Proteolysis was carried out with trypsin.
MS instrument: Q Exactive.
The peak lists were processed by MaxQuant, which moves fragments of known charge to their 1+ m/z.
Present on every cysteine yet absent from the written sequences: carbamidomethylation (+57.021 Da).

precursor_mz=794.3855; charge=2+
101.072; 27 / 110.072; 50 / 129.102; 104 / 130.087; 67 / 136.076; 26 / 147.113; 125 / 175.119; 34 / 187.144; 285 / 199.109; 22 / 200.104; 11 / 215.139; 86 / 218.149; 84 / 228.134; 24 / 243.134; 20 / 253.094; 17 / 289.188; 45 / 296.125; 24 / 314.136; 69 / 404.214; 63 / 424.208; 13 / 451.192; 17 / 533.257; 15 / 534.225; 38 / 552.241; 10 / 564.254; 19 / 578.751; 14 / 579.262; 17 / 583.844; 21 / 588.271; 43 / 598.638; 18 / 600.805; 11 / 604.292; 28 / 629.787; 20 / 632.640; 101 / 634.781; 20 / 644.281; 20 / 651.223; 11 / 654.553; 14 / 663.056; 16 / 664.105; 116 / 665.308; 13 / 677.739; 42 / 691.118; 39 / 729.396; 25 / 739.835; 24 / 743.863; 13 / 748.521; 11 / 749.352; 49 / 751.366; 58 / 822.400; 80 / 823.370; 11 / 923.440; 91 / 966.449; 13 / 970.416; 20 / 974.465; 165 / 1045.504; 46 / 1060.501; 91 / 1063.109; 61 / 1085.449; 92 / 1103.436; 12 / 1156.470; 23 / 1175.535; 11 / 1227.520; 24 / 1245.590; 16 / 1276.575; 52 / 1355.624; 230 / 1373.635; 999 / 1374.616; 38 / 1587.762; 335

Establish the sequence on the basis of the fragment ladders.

Neutral mass 1586.756 Da (precursor m/z 794.3855, 2+).

y series, C-terminal end first, starting from the mass of water plus a proton (19.018):
y1 147.113: +128.095 = K
y2 218.149: +71.036 = A
y3 289.188: +71.039 = A
y4 404.214: +115.026 = D
y5 533.257: +129.043 = E
y6 604.292: +71.035 = A
y7 751.366: +147.074 = F
y8 822.400: +71.034 = A
y9 923.440: +101.040 = T
y10 1060.501: +137.061 = H
y11 1175.535: +115.034 = D
y12 1276.575: +101.040 = T
y13 1373.635: +97.060 = P
Mass difference, last y ion to MH+: 214.13 = a gap that may be L/I + T (this step gives no order)

What the steps support is [214.13 Da]PTDHTAFAEDAAK; they leave the rest open.

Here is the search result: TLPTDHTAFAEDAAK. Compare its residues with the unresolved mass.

- TL: calculated 214.132, observed 214.13
Its calculated mass is 1586.758 Da, and the precursor gives 1586.756.

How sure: confident, 99%
What each peak is:
1373.635  y13+
1587.762  p+
187.144  a2+
1355.624  y13-H2O+
147.113  y1+
129.102  y1-H2O+
1060.501  y10+
923.440  y9+
215.139  b2+
218.149  y2+
822.400  y8+
314.136  internal PTD
130.087  y1-NH3+
404.214  y4+
751.366  y7+
1276.575  y12+
110.072  H immonium
289.188  y3+
588.271  y11++
604.292  y6+
296.125  internal PTD-H2O
199.109  internal PT
629.787  y12-H2O++
253.094  internal DH
579.262  y11-H2O++
451.192  internal PTDH
533.257  y5+
743.863  y14++
1175.535  y11+
552.241  internal PTDHT